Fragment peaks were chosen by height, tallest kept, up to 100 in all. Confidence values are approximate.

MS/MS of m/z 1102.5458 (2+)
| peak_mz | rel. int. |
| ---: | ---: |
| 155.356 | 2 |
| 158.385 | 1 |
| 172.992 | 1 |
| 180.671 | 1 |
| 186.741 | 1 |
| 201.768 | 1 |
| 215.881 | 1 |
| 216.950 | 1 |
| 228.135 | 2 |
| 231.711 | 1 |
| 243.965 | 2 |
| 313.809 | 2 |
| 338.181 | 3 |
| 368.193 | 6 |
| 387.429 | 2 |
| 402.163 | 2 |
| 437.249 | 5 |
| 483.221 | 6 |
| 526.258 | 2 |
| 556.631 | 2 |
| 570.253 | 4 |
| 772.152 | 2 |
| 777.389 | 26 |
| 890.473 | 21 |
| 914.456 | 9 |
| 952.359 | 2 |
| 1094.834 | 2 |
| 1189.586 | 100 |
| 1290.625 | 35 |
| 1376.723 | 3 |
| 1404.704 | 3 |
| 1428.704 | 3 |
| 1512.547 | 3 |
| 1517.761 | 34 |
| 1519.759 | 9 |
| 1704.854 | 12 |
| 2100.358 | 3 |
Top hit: DSVGAASVNLTPSDLPQDVYR
Confidence: fairly confident, 90%
Modified residues: none
Elemental formula: C94H150N26O35
Calculated monoisotopic mass: 2203.0757 Da
Precursor mass error: +0.6 ppm
Share of listed intensity explained: 77%
Cleavages seen: 7 of 20
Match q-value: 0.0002
Protein: DNA-directed RNA polymerase, mitochondrial (Polrmt, Q8BKF1)
Neutral mass: 2203.077 Da
Order not shown by the fragments: D1-V8, N9-L10, P12-D14, P16-D18, Y20-R21
Peak identities:
  1189.586 y10
  1290.625 y11
  1517.761 y13
  777.389 y6
  890.473 y7
  914.456 b10
  483.221 b6-18
  437.249 y3
  570.253 b7-18
  338.181 y2
  228.135 int. NL

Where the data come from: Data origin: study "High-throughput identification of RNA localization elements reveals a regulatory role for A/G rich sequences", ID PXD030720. In terms of species, the sample is from Mus musculus. Proteins were proteolysed with trypsin. MS used: Q Exactive HF. These are deconvoluted peaks, so an ion of higher charge, the precursor included, can appear at its 1+ m/z.